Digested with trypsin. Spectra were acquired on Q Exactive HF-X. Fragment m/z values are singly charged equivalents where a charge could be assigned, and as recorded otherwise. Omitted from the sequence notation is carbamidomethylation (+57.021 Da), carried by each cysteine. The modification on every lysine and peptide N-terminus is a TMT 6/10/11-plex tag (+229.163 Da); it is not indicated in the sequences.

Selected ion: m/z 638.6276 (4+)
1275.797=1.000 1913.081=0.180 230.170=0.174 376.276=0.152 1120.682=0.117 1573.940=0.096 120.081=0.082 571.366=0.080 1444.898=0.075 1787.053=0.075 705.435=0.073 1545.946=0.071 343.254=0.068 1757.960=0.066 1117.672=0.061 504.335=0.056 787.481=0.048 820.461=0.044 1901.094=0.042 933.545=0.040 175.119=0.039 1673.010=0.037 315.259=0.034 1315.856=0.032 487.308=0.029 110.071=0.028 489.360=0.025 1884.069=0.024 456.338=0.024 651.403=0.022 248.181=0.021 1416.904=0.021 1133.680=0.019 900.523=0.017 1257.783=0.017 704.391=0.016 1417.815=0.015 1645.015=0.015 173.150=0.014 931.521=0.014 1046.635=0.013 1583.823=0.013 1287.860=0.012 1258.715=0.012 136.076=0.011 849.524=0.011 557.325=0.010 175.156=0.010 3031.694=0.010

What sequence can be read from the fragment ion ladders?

Precursor record: m/z 638.6276 | charge 4+ | neutral mass 2550.481 Da.

The y ions, taken from the C-terminus, build up from water plus a proton (19.018):
y1 376.276: +357.258 = K(+229.16)
y2 504.335: +128.059 = Q
y3 651.403: +147.068 = F
How far from the last y ion to MH+? 1900.09 = a stretch of undetermined residues

For the b series, read from the N-terminus and start from a proton (1.007):
b? 1315.856: +1314.849 = a stretch of undetermined residues
b? 1444.898: +129.042 = E
b? 1573.940: +129.042 = E
b? 1673.010: +99.070 = V
b? 1787.053: +114.043 = N
b? 1901.094: +114.041 = N
Subtract the last b ion from the whole peptide (MH+, less water): 632.38 = a stretch of undetermined residues

Reading, N- to C-terminus: (1314.849 Da)EEVNNFQK (unresolved stretches are given as masses).

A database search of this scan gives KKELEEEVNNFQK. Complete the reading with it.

[+229.1629]-K[+229.1629]K[+229.1629]ELE accounts for the 1314.849 gap (calc. 1314.848).
The peptide's calculated mass is 2550.483 Da.

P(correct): 99%
Peak annotations: 376.28 (y1) | 504.34 (y2) | 651.40 (y3) | 1315.86 (b5) | 1444.90 (b6) | 1573.94 (b7) | 787.48 (b7++) | 1673.01 (b8) | 1787.05 (b9) | 1901.09 (b10) | 487.31 (y2-NH3) | 1884.07 (b10-NH3) | 1287.86 (a5) | 1416.90 (a6) | 1545.95 (a7) | 1645.02 (a8) | 120.08 (Imm-F) | 230.17 (intact tag)